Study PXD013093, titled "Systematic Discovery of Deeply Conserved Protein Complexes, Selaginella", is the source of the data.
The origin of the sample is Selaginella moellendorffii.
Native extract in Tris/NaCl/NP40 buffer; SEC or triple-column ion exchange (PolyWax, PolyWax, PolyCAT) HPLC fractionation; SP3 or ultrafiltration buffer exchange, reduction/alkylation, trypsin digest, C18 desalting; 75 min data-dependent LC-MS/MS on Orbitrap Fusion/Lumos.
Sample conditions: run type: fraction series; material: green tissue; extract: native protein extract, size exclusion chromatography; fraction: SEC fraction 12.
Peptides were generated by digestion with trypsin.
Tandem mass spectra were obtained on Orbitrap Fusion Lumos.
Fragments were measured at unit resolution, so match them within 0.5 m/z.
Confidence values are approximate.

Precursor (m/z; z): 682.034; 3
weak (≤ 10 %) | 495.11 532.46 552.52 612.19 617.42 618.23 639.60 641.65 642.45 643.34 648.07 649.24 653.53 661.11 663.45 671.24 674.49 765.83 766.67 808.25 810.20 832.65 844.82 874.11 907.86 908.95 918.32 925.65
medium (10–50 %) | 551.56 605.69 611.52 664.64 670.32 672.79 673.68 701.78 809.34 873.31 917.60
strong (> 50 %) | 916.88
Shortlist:
#1 VLSGASQGQDIRPVGFDVAK [very strong, 99%]
Modifications: none
Matched intensity: 56%
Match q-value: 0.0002
Neutral mass: 2043.080 Da
Residues whose order the peaks leave open: G4-A5, S6-Q7, Q9-D10, I11-K20
Labelled peaks:
551.56 y10²⁺
611.52 y18³⁺
618.23 y6-H2O
643.34 b7
649.24 y19³⁺
672.79 y12²⁺
701.78 y13²⁺
809.34 y15²⁺
873.31 y17²⁺
916.88 y18²⁺